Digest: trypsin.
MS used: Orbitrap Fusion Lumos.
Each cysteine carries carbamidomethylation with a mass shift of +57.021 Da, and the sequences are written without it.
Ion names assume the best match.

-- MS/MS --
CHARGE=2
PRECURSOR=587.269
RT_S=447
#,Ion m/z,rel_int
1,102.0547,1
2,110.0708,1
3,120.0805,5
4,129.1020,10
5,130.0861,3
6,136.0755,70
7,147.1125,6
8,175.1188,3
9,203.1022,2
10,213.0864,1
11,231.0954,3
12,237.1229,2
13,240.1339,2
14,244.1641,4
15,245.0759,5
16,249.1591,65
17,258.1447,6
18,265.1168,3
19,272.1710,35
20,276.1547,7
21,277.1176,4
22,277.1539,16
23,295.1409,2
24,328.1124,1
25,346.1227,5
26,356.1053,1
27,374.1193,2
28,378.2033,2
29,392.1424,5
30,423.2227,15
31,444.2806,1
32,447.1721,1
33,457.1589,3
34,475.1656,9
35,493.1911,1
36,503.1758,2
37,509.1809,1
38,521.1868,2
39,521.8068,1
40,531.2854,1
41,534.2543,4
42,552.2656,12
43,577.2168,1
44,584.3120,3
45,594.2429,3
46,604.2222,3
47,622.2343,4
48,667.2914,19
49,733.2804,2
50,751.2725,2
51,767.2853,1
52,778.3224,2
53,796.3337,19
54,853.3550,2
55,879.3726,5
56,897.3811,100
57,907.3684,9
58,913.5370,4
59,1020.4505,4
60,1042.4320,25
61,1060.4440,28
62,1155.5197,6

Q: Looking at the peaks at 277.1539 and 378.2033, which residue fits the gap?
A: The step is 101.0494; threonine (T) has residue mass 101.0477 and matches it.

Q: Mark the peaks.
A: 147.11: y1+, 276.15: y2+, 423.22: y3+, 552.27: y4+, 667.29: y5+, 796.33: y6+, 897.38: y7+, 1060.44: y8+, 277.15: b2+, 378.20: b3+, 129.10: y1-H2O+, 130.09: y1-NH3+, 258.14: y2-H2O+, 534.25: y4-H2O+, 778.32: y6-H2O+, 879.37: y7-H2O+, 1042.43: y8-H2O+, 249.16: a2+, 203.10: internal TE-CO, 213.09: internal TE-H2O, 231.10: internal TE, 237.12: internal YT-CO, 245.08: internal ED, 265.12: internal YT, 277.12: internal EF, 328.11: internal TED-H2O, 346.12: internal TED, 356.11: internal EDE-H2O, 374.12: internal EDE, 392.14: internal DEF, 475.17: internal TEDE, 521.19: internal EDEF, 102.05: E immonium, 120.08: F immonium, 136.08: Y immonium

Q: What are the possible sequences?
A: LYTEDEFEK (99%)

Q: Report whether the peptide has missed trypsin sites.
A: Count: 0.

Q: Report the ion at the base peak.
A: m/z 897.3811 is labelled y7+, which refers to the last 7 residues (TEDEFEK), charge 1+.

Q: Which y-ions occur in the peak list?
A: y1, y2, y3, y4, y5, y6, y7 and y8.

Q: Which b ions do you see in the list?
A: b2 and b3.